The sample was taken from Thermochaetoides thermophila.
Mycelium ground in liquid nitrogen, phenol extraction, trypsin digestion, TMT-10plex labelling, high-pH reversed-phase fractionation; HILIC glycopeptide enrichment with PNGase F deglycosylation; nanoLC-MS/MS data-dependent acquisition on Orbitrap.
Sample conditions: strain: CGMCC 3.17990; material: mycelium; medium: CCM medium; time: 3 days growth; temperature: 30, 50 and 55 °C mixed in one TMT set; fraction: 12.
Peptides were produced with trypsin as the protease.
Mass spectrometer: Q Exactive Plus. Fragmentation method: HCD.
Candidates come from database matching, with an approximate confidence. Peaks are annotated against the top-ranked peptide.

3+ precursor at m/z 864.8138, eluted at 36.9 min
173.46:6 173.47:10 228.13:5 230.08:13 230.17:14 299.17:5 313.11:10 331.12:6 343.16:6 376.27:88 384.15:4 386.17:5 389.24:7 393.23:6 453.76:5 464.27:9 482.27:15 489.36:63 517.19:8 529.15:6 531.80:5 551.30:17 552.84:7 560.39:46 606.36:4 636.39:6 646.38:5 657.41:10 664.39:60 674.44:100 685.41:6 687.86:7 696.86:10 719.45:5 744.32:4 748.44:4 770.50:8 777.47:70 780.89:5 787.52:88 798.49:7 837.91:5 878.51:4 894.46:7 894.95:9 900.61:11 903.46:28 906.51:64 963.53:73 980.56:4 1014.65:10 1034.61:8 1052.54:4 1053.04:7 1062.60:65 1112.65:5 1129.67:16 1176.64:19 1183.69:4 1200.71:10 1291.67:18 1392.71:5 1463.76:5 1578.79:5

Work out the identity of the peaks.
376.27  y1 +K(tmt)
489.36  y2 +I
560.39  y3 +A
674.44  y4 +N
787.52  y5 +L
900.61  y6 +L
1014.65  y7 +N
1129.67  y8 +D
1200.71  y9 +A
393.23  b1 +(tmt)-Y
464.27  b2 +A
551.30  b3 +S
664.39  b4 +I
777.47  b5 +I
906.51  b6 +E
963.53  b7 +G
1062.60  b8 +V
1176.64  b9 +N
1291.67  b10 +D
1392.71  b11 +T
1463.76  b12 +A
1578.79  b13 +D
657.41  y4-NH3
770.50  y5-NH3
1112.65  y8-NH3
1183.69  y9-NH3
646.38  b4-H2O
636.39  a4
878.51  a6
1034.61  a8
228.13  internal NL
230.08  internal ND
299.17  internal LNA
313.11  internal NDT-H2O
331.12  internal NDT
343.16  internal DNL
386.17  internal GVND
230.17  intact tag

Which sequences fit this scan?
{"(tmt)-YASIIEGVNDTADNLLNAIK(tmt)": "99%"}

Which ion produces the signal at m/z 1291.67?
Ion: b10. m/z: 1291.67. Corresponds to the first 10 residues (YASIIEGVND), charge 1+.

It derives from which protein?
inositol-3-phosphate synthase (CTHT_0052500, G0SDP4, Chaetomium thermophilum), residues 272 to 291.